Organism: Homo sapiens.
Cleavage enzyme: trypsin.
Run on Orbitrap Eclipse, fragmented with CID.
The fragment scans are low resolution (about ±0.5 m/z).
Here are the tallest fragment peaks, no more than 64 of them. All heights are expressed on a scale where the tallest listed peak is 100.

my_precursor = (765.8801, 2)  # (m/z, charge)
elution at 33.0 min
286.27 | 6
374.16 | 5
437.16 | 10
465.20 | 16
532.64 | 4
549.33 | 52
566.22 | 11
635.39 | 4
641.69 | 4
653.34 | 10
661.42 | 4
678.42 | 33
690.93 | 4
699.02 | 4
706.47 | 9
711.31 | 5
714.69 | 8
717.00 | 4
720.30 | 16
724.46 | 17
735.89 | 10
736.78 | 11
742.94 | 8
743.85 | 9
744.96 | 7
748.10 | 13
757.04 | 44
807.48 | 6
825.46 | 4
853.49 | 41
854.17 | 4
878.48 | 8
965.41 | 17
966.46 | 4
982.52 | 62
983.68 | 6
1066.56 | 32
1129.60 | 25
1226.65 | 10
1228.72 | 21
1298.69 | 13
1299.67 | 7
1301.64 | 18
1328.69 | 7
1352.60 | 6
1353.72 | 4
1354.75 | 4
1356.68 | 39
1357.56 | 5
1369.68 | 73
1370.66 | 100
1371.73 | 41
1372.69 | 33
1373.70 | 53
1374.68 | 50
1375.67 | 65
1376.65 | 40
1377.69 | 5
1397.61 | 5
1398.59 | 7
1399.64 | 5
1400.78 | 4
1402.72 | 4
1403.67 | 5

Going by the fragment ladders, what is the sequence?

Converting the precursor at m/z 765.8801 (2+) to neutral mass gives 1529.746 Da.

y series, read from the C-terminus, beginning at water plus a proton (19.018):
y? 549.33: +530.31 = a gap, not read here
y? 678.42: +129.09 = E
y? 807.48: +129.06 = E
y? 878.48: +71.00 = A
y? 965.41: +86.93 = S
y? 1066.56: +101.15 = T
From the final y ion to the whole peptide (MH+): 464.19 = C(+57.02) with the terminal +304.21

b ions read from the N-terminal end; the starting point is a proton (1.007):
b1 465.20: +464.19 = C(+57.02) with the terminal +304.21
b2 566.22: +101.02 = T
b3 653.34: +87.12 = S
b4 724.46: +71.12 = A
b5 853.49: +129.03 = E
b6 982.52: +129.03 = E
b7 1129.60: +147.08 = F
b8 1228.72: +99.12 = V
b9 1356.68: +127.96 = Q
From the final b ion to the full peptide (MH+, water subtracted): 156.06 = R

The peptide assignment is [TMTpro]-C[Carbamidomethyl]TSAEEFVQR, for which the calculated mass is 1529.747 Da.

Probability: 99%
Annotated peaks: 549.33 is y4, 678.42 is y5, 807.48 is y6, 878.48 is y7, 965.41 is y8, 1066.56 is y9, 465.20 is b1, 566.22 is b2, 653.34 is b3, 724.46 is b4, 853.49 is b5, 982.52 is b6, 1129.60 is b7, 1228.72 is b8, 1356.68 is b9, 286.27 is y2-NH3, 661.42 is y5-NH3, 635.39 is b3-H2O, 706.47 is b4-H2O, 437.16 is a1, 825.46 is a5, 1328.69 is a9, 757.04 is precursor-H2O++, 966.46 is y8 iso1, 983.68 is b6 iso1, 1357.56 is b9 iso1